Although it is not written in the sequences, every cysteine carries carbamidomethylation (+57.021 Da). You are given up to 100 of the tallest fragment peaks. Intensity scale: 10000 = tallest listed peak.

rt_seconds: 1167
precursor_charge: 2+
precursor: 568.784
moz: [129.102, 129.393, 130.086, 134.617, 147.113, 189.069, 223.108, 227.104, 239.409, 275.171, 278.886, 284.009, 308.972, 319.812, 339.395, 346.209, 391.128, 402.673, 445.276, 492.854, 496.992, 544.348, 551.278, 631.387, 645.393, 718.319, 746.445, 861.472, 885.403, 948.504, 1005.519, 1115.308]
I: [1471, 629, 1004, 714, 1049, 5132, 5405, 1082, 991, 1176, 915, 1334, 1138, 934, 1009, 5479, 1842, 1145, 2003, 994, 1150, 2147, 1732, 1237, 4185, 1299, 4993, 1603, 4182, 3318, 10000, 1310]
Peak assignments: 147.11: y1 +K | 275.17: y2 +Q | 346.21: y3 +A | 445.28: y4 +V | 544.35: y5 +V | 645.39: y6 +T | 746.45: y7 +T | 861.47: y8 +D | 948.50: y9 +S | 1005.52: y10 +G | 189.07: b2 +MG | 391.13: b4 +SD | 129.10: y1-H2O | 130.09: y1-NH3
Putative peptide: MGSDTTVVAQK
Confidence: 99%
Calculated mass: 1135.5543 Da
Protein match: Disintegrin and metalloproteinase domain-containing protein 2 (ADAM2, Q99965)
Organism: Homo sapiens
Precursor neutral mass: 1135.553 Da
Order not fixed by the main ion series: none

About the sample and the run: The sample was taken from Homo sapiens. Method used for fragmentation: HCD.